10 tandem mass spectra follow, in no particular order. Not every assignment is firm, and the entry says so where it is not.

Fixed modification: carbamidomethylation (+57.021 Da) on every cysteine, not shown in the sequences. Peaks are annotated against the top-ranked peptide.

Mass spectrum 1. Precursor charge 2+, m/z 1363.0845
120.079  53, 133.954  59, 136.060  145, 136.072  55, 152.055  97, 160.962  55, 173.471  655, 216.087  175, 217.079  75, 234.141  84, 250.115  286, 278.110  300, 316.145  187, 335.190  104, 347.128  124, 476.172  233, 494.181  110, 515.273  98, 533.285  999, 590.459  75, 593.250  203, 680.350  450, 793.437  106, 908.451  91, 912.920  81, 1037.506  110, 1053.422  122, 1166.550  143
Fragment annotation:
234.141 y2 +SK
335.190 y3 +T
533.285 y5 +PT
680.350 y6 +F
793.437 y7 +I
908.451 y8 +D
1037.506 y9 +E
1166.550 y10 +E
278.110 b2 +NY
494.181 b4 +SE
593.250 b5 +V
515.273 y5-H2O
347.128 b3-H2O
476.172 b4-H2O
250.115 a2
217.079 internal SE
316.145 internal SEV
120.079 immonium F
136.072 immonium Y
Top hit: NYSEVIEVDES[Phospho]DVEEDIFPTTSK
Estimated probability: 98%
Chemical formula: C114H174N25O50P
Protein's organism: Homo sapiens
Precursor neutral mass: 2724.154 Da
Order taken from the database: N1-Y2, S3-E4, I6-V13, P19-T20, S22-K23

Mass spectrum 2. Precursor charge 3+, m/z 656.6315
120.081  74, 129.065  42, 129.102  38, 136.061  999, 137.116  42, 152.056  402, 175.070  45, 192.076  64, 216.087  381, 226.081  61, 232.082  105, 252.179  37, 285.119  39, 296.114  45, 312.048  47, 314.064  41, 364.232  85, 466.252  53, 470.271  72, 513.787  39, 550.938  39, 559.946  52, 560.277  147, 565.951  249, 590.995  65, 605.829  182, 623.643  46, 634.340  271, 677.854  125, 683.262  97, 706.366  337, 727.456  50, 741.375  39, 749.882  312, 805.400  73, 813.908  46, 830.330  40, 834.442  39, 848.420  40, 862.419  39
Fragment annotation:
727.456 y6
364.232 y6 2+
470.271 y8 2+ +PD
513.787 y9 2+ +S
605.829 y11 2+ +PS
634.340 y12 2+ +G
677.854 y13 2+ +S
706.366 y14 2+ +G
749.882 y15 2+ +S
813.908 y16 2+ +Q
175.070 b2 +SS
741.375 y15-NH3 2+
805.400 y16-NH3 2+
Top hit: SSS[Phospho]QSGSGPSSPDSVLRPR
Estimated probability: 90%
Chemical formula: C75H127N26O34P
Protein's organism: Homo sapiens
Precursor neutral mass: 1966.873 Da
Order taken from the database: P9-S10, P12-D13, S14-R19

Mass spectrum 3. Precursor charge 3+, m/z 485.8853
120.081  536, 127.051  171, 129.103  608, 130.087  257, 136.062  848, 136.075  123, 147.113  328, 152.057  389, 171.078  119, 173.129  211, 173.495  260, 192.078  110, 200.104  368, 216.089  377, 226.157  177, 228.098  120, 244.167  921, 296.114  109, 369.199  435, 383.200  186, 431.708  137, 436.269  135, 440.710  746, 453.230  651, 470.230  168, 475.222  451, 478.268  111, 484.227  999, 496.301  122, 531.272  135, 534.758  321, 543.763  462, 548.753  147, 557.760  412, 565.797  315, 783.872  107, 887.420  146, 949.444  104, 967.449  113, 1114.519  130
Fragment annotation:
147.113 y1 +K
244.167 y2 +P
478.268 y4 +SF
565.797 y9 2+
129.103 y1-H2O
130.087 y1-NH3
226.157 y2-H2O
127.051 b2-H3PO4
228.098 b3-H3PO4
531.272 b5-H3PO4
383.200 b7-H3PO4 2+
440.710 b8-H3PO4 2+
967.449 b9-H3PO4
484.227 b9-H3PO4 2+
1114.519 b10-H3PO4
557.760 b10-H3PO4 2+
453.230 prec-H3PO4 3+
120.081 immonium F
Top hit: GS[Phospho]TFRPHDSFPK
Estimated probability: 95%
Chemical formula: C62H91N18O21P
Protein's organism: Homo sapiens
Precursor neutral mass: 1454.634 Da
Order taken from the database: G1-T3, F4-D8, S9-F10

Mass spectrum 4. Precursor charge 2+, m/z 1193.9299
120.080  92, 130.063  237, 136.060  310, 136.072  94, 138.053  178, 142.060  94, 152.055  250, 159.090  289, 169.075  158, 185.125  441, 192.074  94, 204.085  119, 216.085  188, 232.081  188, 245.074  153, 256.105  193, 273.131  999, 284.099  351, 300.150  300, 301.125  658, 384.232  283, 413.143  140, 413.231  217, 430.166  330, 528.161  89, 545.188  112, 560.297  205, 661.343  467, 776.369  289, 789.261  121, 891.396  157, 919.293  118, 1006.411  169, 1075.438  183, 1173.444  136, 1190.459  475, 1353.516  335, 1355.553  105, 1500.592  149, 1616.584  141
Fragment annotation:
185.125 y1 +R[Label:13C(6)15N(4)]
300.150 y2 +D
413.231 y3 +L
560.297 y4 +F
661.343 y5 +T
776.369 y6 +D
891.396 y7 +D
1006.411 y8 +D
301.125 b2 +NW
430.166 b3 +E
545.188 b4 +D
789.261 b6 +ED
1075.438 y9-H3PO4
1190.459 y10-H3PO4
1353.516 y11-H3PO4
1500.592 y12-H3PO4
284.099 b2-NH3
413.143 b3-NH3
528.161 b4-NH3
919.293 b7-NH3
273.131 a2
245.074 internal ED
120.080 immonium F
136.072 immonium Y
159.090 immonium W
Top hit: NWEDEDFYDS[Phospho]DDDTFLDR[Label:13C(6)15N(4)]
Estimated probability: 99%
Chemical formula: C93[13C]6H130N19[15N]4O44P
Protein's organism: Homo sapiens
Precursor neutral mass: 2385.845 Da
Order taken from the database: N1-W2, E5-D6, F7-S10

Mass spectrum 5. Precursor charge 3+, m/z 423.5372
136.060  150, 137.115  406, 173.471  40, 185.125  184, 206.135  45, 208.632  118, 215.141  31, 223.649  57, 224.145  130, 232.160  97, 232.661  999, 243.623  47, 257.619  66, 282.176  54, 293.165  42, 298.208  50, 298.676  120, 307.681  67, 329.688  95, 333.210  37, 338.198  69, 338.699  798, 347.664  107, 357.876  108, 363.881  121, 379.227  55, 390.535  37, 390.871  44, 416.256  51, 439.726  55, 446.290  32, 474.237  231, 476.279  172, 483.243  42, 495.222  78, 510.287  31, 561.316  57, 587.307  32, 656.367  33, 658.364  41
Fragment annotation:
185.125 y1 +R[Label:13C(6)15N(4)]
232.661 y3 2+ +LR[Label:13C(6)15N(4)]
338.699 y5 2+ +PD
439.726 y7 2+ +SD
224.145 b2 +SK[Label:13C(6)15N(2)]
474.237 y8-H3PO4 2+
206.135 b2-H2O
293.165 b3-H3PO4
495.222 b5-H3PO4
390.871 prec-H3PO4 3+
Top hit: SK[Label:13C(6)15N(2)]S[Phospho]SDPDLR[Label:13C(6)15N(4)]R[Label:13C(6)15N(4)]
Estimated probability: 80%
Could also be: S[Phospho]K[Label:13C(6)15N(2)]SSDPDLR[Label:13C(6)15N(4)]R[Label:13C(6)15N(4)] (confidence 15%)
Protein's organism: Homo sapiens
Precursor neutral mass: 1267.590 Da

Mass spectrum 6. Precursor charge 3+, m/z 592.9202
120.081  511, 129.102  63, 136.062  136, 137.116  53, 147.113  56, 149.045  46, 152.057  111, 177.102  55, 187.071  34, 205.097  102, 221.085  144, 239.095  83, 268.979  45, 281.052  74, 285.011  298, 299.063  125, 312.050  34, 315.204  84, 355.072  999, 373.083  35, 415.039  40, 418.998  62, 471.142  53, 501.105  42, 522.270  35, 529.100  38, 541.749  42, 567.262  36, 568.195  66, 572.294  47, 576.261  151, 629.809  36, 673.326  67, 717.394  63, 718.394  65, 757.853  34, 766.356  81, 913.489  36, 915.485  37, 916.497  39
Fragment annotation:
147.113 y1 +K
205.097 b2 +FG
129.102 y1-H2O
315.204 y3-H3PO4
913.489 y8-H3PO4
572.294 y10-H3PO4 2+
629.809 y11-H3PO4 2+
673.326 y12-H3PO4 2+
766.356 y14-H3PO4 2+
177.102 a2
120.081 immonium F
Top hit: FGESDTENQNNKS[Phospho]VK
Estimated probability: 98%
Chemical formula: C69H110N21O32P
Protein's organism: Homo sapiens
Precursor neutral mass: 1775.739 Da
Order taken from the database: F1-G2, E3-V14

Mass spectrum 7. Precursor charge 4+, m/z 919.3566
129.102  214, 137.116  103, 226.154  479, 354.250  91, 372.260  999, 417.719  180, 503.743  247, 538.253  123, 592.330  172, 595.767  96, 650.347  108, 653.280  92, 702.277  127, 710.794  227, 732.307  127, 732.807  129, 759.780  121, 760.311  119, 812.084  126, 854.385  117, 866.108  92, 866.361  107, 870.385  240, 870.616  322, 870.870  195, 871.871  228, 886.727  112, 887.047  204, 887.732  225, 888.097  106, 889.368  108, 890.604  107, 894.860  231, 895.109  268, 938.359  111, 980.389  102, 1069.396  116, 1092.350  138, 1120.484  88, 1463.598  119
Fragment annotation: none made
Top hit: none found
Precursor neutral mass: 3673.397 Da

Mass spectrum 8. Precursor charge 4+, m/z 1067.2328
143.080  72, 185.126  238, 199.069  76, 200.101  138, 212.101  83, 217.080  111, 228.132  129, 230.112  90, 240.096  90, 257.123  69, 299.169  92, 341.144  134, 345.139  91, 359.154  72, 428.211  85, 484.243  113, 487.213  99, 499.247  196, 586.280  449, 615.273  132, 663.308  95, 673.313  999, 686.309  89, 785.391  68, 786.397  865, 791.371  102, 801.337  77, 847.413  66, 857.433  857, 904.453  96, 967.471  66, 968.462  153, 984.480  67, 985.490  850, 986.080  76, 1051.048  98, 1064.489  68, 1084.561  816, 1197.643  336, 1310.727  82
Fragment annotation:
185.126 y1 +R[Label:13C(6)15N(4)]
428.211 y3 +QD
499.247 y4 +A
586.280 y5 +S
673.313 y6 +S
786.397 y7 +I
857.433 y8 +A
985.490 y9 +Q
1084.561 y10 +V
1197.643 y11 +I
1310.727 y12 +L
1051.048 y19 2+
143.080 b2 +AA
230.112 b3 +S
359.154 b4 +E
487.213 b5 +Q
615.273 b6 +Q
686.309 b7 +A
801.337 b8 +D
968.462 y9-NH3
484.243 y9-H2O 2+
212.101 b3-H2O
341.144 b4-H2O
199.069 internal SE-H2O
200.101 internal QA
217.080 internal SE
228.132 internal VQ
257.123 internal QQ
299.169 internal VQA
345.139 internal SEQ
663.308 internal PPFSYA
Top hit: AASEQQADTSGGDS[Phospho]PK[Label:13C(6)15N(2)]DES[Phospho]K[Label:13C(6)15N(2)]PPFSYAQLIVQAISSAQDR[Label:13C(6)15N(4)]
Estimated probability: 30%
Could also be: AASEQQADTS[Phospho]GGDS[Phospho]PK[Label:13C(6)15N(2)]DESK[Label:13C(6)15N(2)]PPFSYAQLIVQAISSAQDR[Label:13C(6)15N(4)] (confidence 30%); AASEQQADTSGGDS[Phospho]PK[Label:13C(6)15N(2)]DESK[Label:13C(6)15N(2)]PPFS[Phospho]YAQLIVQAISSAQDR[Label:13C(6)15N(4)] (confidence 10%); AASEQQADT[Phospho]SGGDS[Phospho]PK[Label:13C(6)15N(2)]DESK[Label:13C(6)15N(2)]PPFSYAQLIVQAISSAQDR[Label:13C(6)15N(4)] (confidence 10%)
Precursor neutral mass: 4264.902 Da

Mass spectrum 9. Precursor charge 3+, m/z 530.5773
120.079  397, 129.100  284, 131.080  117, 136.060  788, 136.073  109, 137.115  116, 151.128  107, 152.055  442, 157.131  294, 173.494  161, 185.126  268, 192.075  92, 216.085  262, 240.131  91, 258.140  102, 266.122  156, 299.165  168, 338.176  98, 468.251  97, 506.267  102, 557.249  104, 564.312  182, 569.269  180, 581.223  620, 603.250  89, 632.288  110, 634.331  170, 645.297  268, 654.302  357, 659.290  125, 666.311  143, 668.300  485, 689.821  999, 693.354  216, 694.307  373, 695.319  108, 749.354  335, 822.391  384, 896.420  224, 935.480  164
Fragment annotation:
299.165 y2 +NR[Label:13C(6)15N(4)]
564.312 y4 +K[Label:13C(6)15N(2)]E
693.354 y5 +E
822.391 y6 +E
935.480 y7 +I
569.269 y9 2+ +SD
185.126 b2 +LA
338.176 y5-H2O 2+
689.821 y12-H3PO4 2+
557.249 b6-H3PO4
654.302 b12-H3PO4 2+
157.131 a2
Top hit: LAS[Phospho]TSDIEEK[Label:13C(6)15N(2)]ENR[Label:13C(6)15N(4)]
Estimated probability: 75%
Could also be: LAST[Phospho]SDIEEK[Label:13C(6)15N(2)]ENR[Label:13C(6)15N(4)] (confidence 20%)
Protein's organism: Homo sapiens
Precursor neutral mass: 1588.710 Da

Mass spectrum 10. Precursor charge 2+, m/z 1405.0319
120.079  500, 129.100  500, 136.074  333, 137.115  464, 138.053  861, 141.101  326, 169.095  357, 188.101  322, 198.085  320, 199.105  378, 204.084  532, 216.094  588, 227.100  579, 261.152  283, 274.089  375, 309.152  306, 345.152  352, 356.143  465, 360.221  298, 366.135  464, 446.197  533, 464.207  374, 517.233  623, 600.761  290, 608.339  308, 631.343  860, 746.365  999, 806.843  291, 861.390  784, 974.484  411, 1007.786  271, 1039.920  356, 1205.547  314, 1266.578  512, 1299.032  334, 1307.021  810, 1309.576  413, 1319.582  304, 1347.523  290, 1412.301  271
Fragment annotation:
261.152 y2 +NK
360.221 y3 +V
631.343 y5 +RD
746.365 y6 +D
861.390 y7 +D
974.484 y8 +I
1266.578 y10 +YE
216.094 b2 +NT
464.207 b4 +FT
129.100 y1-H2O
198.085 b2-H2O
345.152 b3-H2O
446.197 b4-H2O
517.233 b5-H2O
188.101 a2
120.079 immonium F
136.074 immonium Y
Top hit: NTFTAWS[Phospho]DEES[Phospho]DYEIDDRDVNK
Estimated probability: 70%
Could also be: NTFT[Phospho]AWS[Phospho]DEESDYEIDDRDVNK (confidence 10%); NTFT[Phospho]AWSDEES[Phospho]DYEIDDRDVNK (confidence 5%)
Protein's organism: Homo sapiens
Precursor neutral mass: 2808.049 Da

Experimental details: The origin of the sample is Homo sapiens. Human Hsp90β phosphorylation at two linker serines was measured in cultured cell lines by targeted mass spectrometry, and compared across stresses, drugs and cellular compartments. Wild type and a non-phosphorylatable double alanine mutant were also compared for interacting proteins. Analysis was carried out on Orbitrap Fusion.